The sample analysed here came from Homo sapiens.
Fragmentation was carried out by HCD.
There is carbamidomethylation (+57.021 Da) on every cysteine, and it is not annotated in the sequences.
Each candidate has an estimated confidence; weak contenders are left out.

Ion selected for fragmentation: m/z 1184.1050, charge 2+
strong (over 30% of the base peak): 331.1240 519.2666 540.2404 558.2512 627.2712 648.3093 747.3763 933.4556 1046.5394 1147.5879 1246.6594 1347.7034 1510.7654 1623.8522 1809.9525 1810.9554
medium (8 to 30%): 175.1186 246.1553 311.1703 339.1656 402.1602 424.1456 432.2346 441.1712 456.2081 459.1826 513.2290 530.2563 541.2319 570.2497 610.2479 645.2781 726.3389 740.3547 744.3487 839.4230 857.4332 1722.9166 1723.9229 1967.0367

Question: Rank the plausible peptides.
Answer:
#1 SDQAGVSVLYTVTLWVESWAR - 99%

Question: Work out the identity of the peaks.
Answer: 175.1186 y1; 246.1553 y2; 432.2346 y3; 519.2666 y4; 648.3093 y5; 747.3763 y6; 933.4556 y7; 1046.5394 y8; 1147.5879 y9; 1246.6594 y10; 1347.7034 y11; 1510.7654 y12; 1623.8522 y13; 1722.9166 y14; 1809.9525 y15; 331.1240 b3; 402.1602 b4; 459.1826 b5; 558.2512 b6; 645.2781 b7; 744.3487 b8; 857.4332 b9; 441.1712 b5-H2O; 540.2404 b6-H2O; 627.2712 b7-H2O; 726.3389 b8-H2O; 839.4230 b9-H2O; 530.2563 a6; 1723.9229 y14 13C; 1810.9554 y15 13C

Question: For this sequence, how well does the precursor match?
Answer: From the calculated m/z, 1184.1026, an error of +2.0 ppm follows.